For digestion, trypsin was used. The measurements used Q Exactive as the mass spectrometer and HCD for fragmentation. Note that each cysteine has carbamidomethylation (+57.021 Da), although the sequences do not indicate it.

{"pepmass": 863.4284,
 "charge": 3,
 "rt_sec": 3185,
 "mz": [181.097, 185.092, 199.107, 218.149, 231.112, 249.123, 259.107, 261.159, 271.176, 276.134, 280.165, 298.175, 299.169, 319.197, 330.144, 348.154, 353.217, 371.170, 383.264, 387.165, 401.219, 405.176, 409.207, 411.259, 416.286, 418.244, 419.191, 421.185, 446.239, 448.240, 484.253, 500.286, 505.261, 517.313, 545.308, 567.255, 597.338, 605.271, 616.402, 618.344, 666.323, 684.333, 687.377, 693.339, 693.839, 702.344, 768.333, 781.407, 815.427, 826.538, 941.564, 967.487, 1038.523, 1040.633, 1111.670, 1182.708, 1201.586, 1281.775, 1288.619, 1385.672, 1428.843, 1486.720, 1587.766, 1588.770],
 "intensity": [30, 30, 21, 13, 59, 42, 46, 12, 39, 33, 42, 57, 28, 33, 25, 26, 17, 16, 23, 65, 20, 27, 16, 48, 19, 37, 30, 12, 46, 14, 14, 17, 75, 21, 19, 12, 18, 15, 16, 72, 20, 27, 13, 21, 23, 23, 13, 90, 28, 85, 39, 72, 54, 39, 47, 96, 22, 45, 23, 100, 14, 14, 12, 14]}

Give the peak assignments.
218.149 -> y(2) +AK | 319.197 -> y(3) +T | 448.240 -> y(4) +E | 505.261 -> y(5) +G | 618.344 -> y(6) +L | 781.407 -> y(7) +Y | 967.487 -> y(8) +W | 1038.523 -> y(9) +A | 1201.586 -> y(10) +Y | 1288.619 -> y(11) +S | 1385.672 -> y(12) +P | 693.339 -> y(12)²⁺ | 1486.720 -> y(13) +T | 1587.766 -> y(14) +T | 405.176 -> b(3) +EFQ | 702.344 -> b(6) +PTV | 815.427 -> b(7) +I | 259.107 -> b(2)-H2O | 387.165 -> b(3)-H2O | 684.333 -> b(6)-H2O | 249.123 -> a(2) | 181.097 -> PT-H2O internal | 185.092 -> PS internal | 199.107 -> PT internal | 276.134 -> FQ internal | 280.165 -> PTV-H2O internal | 298.175 -> PTV internal | 330.144 -> PSY-H2O internal | 348.154 -> PSY internal | 401.219 -> IWT internal | 411.259 -> PTVI internal | 419.191 -> PSYA internal | 421.185 -> YAW internal | 500.286 -> TVIW internal | 597.338 -> PTVIW internal | 605.271 -> PSYAW internal | 768.333 -> PSYAWY internal | 693.839 -> y(12)²⁺ iso1 | 1588.770 -> y(14) iso1

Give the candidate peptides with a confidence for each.
1) EFQPTVIWTTPSYAWYLGETAK 99%
Probable co-eluting peptide: AGGLFVAAVDPLSLGVLK [z=2] - 299.169 -> b(4) | 416.286 -> y(4) | 446.239 -> b(5) | 545.308 -> b(6) | 616.402 -> y(6) | 687.377 -> b(8) | 826.538 -> y(8) | 941.564 -> y(9) | 1040.633 -> y(10) | 1111.670 -> y(11) | 1182.708 -> y(12) | 1281.775 -> y(13) | 1428.843 -> y(14)